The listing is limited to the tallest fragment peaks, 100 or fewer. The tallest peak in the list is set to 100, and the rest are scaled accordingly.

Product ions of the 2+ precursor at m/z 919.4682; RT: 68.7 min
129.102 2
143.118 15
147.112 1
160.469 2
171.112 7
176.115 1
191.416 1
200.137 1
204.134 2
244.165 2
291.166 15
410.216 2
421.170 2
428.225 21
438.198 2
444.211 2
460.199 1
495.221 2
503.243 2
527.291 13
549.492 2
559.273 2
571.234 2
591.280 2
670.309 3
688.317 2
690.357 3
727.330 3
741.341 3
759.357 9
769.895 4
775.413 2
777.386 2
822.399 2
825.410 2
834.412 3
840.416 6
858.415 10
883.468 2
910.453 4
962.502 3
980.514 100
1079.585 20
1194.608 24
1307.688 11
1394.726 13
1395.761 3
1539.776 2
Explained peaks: y1 = 147.11, y2 = 204.13, y3 = 291.17, y4 = 428.23, y5 = 527.29, y8 = 883.47, y9 = 980.51, y10 = 1079.59, y11 = 1194.61, y12 = 1307.69, y13 = 1394.73, y15++ = 769.90, y16++ = 834.41, b2 = 171.11, b5 = 444.21, b8 = 759.36, b9 = 858.42, y1-H2O = 129.10, y4-H2O = 410.22, y9-H2O = 962.50, y16-H2O++ = 825.41, b8-H2O = 741.34, b9-H2O = 840.42, a2 = 143.12, precursor-H2O++ = 910.45, int PENIVH = 690.36
Potential peptides:
1. GIEGSSLDVPENIVHSGK: 0.99
Mods: none | Chemical formula: C78H128N22O29 | Calculated mass: 1836.9218 Da | Error: +0.0 ppm | Explained intensity: 87% | Bond coverage: 13 of 17 | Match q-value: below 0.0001 | Protein match: Nucleotide-binding protein YajQ (yajQ, P0A8E9) | Residues: 73-90 | Species: Escherichia coli

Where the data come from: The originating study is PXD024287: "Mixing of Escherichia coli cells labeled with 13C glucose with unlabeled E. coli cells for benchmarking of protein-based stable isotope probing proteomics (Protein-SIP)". Derived from Escherichia coli. Sample details: strain: K-12; material: cell pellet; medium: M9 minimal medium with glucose. enzyme=trypsin. Recorded with HCD fragmentation (instrument: Q Exactive Plus).